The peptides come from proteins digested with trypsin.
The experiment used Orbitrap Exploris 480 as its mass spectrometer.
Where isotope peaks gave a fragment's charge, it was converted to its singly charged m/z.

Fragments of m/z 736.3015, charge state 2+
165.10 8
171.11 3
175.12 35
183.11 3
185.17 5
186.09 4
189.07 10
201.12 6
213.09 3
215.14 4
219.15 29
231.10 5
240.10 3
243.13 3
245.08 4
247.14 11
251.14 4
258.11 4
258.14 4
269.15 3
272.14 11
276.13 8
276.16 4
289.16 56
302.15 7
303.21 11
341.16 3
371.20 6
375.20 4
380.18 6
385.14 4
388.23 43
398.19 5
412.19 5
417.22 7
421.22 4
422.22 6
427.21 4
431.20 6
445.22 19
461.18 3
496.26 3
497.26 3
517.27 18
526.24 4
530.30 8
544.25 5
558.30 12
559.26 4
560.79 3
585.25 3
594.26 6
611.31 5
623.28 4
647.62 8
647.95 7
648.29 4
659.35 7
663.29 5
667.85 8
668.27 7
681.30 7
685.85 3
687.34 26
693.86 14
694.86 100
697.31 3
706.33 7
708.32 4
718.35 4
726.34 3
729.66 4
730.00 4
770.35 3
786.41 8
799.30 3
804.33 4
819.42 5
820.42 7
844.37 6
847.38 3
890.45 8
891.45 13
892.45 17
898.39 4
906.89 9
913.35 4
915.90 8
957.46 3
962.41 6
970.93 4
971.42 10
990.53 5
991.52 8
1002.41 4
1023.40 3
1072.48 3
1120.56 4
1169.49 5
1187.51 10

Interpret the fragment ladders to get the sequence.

For the precursor at m/z 736.3015 in charge state 2+, the neutral mass is 1470.588 Da.

Here is the y series, read from the C-terminus and starting from water plus a proton (19.018):
y1 175.12: +156.10 = R
y2 289.16: +114.04 = N
y3 388.23: +99.07 = V
y4 517.27: +129.04 = E
y5 668.27: +151.00 = C(+47.98)
y6 799.30: +131.03 = M
y7 913.35: +114.05 = N
MH+ - last y ion: 558.25 = a gap, left open

b ions in order from the N-terminus, measured from a proton (1.007):
b2 189.07: +188.06 = a mass that would fit G + M, or S + T
b3 302.15: +113.08 = L/I
b4 431.20: +129.05 = E
b5 559.26: +128.06 = Q
b7 804.33: +245.07 = a mass that would fit M + N

Partial sequence: (188.06 Da)LEQNMC[Trioxidation]EVNR. L stands for leucine or isoleucine, which have the same mass.

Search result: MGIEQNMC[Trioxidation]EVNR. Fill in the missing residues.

The gap of 188.06 is MG, calculated 188.062.
Total: 1470.590 Da calculated, 1470.588 Da from the precursor.

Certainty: fairly high
Annotation: y1 at 175.12, y2 at 289.16, y3 at 388.23, y4 at 517.27, y5 at 668.27, y6 at 799.30, y7 at 913.35, b2 at 189.07, b3 at 302.15, b4 at 431.20, b5 at 559.26, b7 at 804.33, y2-NH3 at 272.14, y3-NH3 at 371.20, y8-H2O at 1023.40